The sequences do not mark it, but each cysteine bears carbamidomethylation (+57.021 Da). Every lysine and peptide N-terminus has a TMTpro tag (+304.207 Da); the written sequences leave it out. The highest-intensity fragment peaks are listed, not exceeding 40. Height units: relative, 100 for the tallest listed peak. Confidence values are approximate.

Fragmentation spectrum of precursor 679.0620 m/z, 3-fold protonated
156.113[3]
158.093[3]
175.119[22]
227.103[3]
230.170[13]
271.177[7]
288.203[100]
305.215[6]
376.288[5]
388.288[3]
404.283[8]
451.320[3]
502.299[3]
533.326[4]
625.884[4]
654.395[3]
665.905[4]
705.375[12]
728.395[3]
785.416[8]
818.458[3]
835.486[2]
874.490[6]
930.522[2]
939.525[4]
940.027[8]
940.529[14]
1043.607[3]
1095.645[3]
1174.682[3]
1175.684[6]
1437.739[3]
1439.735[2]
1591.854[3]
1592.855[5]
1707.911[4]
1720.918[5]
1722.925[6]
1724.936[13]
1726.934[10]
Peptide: VEGDLKGPEVDIR
Certainty: very strong, 99%
Mods: only the fixed ones | Chemical formula: C77[13C]14H153N19[15N]4O28 | Error: +1.7 ppm | Matched intensity: 64% | Cleavages seen: 9 of 12 | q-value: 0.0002 | Organism: Homo sapiens | Neutral mass: 2034.164 Da
Peak annotations: [(158.093, "y1-NH3+"), (175.119, "y1+"), (227.103, "int(PE)"), (271.177, "y2-NH3+"), (288.203, "y2+"), (305.215, "tag ion"), (376.288, "a1+"), (404.283, "b1+"), (502.299, "y4+"), (533.326, "b2+"), (625.884, "b6++"), (654.395, "b7++"), (665.905, "y9++"), (705.375, "b4+"), (728.395, "y6+"), (785.416, "y7+"), (818.458, "b5+"), (874.490, "b11++")]

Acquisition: The specimen is from Homo sapiens. Digestion was done with trypsin. Spectra from Orbitrap Exploris 480, fragmentation method HCD.